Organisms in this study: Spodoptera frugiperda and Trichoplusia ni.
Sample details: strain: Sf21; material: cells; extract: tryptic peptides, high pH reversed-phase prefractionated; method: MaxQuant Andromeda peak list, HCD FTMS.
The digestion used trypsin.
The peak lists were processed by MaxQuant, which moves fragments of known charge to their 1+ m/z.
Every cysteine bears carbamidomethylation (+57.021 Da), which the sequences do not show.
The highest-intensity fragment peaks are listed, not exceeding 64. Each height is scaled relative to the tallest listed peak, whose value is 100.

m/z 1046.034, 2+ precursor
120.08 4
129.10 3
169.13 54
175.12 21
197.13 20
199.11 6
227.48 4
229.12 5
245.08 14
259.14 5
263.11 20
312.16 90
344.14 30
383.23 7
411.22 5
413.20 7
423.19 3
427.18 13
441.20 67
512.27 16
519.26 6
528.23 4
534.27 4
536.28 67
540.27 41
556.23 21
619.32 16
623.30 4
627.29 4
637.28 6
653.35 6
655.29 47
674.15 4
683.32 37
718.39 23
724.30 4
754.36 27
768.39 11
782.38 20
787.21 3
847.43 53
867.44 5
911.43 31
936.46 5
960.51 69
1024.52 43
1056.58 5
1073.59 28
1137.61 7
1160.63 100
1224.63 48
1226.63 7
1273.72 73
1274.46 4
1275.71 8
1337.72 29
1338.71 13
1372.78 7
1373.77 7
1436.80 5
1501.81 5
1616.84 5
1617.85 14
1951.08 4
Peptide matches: {"VDPVDEVLSLLEVM(ox)PYTR": "very strong"}
Calculated mass: 2090.0606 Da
Backbone bonds with an ion: 12 of 17
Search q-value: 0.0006
Protein: Nuclear valosin-containing protein-like (LOC118267430, A0A2H1WAY0)
Protein positions: 518-535
Species: Spodoptera frugiperda
Measured neutral mass: 2090.053 Da
Order not shown by the fragments: V1-P3, D5-E6, P15-T17
Ion assignments:
- y1 +R, 175.12
- y4 +PYT, 536.28
- y5 +M(ox), 683.32
- y6 +V, 782.38
- y7 +E, 911.43
- y8 +L, 1024.52
- y9 +L, 1137.61
- y10 +S, 1224.63
- y11 +L, 1337.72
- y12 +V, 1436.80
- b3 +VDP, 312.16
- b4 +V, 411.22
- b6 +DE, 655.29
- b7 +V, 754.36
- b8 +L, 867.44
- y2-NH3, 259.14
- y4-NH3, 519.26
- y5-CH4SO, 619.32
- y6-CH4SO, 718.39
- y7-CH4SO, 847.43
- y8-CH4SO, 960.51
- y9-CH4SO, 1073.59
- y10-CH4SO, 1160.63
- y11-CH4SO, 1273.72
- y12-CH4SO, 1372.78
- b6-H2O, 637.28
- b9-H2O, 936.46
- a4, 383.23
- a6, 627.29
- internal VDE, 344.14
- internal DPVD, 427.18
- internal PVDE, 441.20
- internal PVDEV, 540.27
- internal PVDEVL, 653.35